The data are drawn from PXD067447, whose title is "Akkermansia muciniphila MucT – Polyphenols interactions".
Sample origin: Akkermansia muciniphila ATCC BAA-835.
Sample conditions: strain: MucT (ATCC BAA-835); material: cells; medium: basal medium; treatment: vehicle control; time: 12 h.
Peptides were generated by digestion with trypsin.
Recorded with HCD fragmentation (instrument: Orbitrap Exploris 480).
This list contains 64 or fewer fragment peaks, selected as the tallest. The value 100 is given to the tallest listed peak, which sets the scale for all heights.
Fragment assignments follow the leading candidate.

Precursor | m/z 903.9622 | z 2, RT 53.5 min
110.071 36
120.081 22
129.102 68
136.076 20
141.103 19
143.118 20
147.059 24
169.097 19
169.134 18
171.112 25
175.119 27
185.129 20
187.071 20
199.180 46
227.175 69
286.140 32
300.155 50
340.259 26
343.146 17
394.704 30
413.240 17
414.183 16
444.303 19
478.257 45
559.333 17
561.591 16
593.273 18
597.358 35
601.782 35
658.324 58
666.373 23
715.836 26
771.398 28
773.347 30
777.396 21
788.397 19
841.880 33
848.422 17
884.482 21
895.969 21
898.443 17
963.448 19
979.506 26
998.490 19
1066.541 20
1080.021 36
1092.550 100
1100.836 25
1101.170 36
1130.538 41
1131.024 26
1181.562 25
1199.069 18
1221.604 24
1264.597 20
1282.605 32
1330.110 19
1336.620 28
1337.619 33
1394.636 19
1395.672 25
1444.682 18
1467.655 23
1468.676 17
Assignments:
120.081	immonium F
175.119	y1
199.180	a2
227.175	b2
300.155	internal ALD
340.259	b3
593.273	y5
777.396	y7
848.422	y8
1092.550	y10
1221.604	y11
1336.620	y12
1337.619	y12 iso1
1467.655	y13
Matches:
- ILLMDEPFAALDAMTR - 99%
PTMs: none
Share of listed intensity explained: 28%
Bonds covered: 9 of 15
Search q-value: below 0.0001
Measured neutral mass: 1805.910 Da